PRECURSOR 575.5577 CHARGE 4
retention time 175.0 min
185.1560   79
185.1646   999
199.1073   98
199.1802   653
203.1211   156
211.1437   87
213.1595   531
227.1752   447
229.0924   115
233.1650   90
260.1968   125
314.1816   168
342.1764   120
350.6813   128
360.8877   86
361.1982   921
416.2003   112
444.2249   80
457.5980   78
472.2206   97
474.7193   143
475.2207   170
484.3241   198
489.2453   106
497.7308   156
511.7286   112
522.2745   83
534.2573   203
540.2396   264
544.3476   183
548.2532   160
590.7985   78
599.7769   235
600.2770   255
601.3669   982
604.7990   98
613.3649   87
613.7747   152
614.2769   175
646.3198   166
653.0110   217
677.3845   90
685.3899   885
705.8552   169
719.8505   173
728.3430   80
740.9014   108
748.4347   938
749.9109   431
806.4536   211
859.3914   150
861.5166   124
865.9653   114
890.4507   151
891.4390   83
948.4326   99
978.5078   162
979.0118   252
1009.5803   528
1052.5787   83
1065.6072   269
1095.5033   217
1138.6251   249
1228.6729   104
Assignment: LVMPEHLNHYGFLFGGNLLK
Chance of being right: 99%
Modified residues: none; Share of listed intensity explained: 35%; Cleavages seen: 10 of 19; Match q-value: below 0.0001; From protein: Cytosolic long-chain acyl-CoA thioester hydrolase family protein (CT0744, Q8KEE5)
Interpreted peaks: a2+ (185.16), y6+ (601.37), y7+ (748.43), b2+ (213.16), y10+ (1065.61), y17++ M+1 (979.01), y5+ (544.35), b12++ (719.85), b11++ (646.32), y17++ (978.51), y2+ (260.20), y8+ (861.52), internal GGNL (342.18), internal GGN (229.09), y11+ (1228.67), internal PEHLNH (728.34)

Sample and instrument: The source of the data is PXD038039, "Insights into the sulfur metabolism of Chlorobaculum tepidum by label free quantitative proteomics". The sample under study is from Chlorobaculum tepidum TLS. The sample: material: whole cell lysate; time: 40 hours post incubation. Digestion of the proteins employed trypsin. The peptide ions were fragmented by HCD.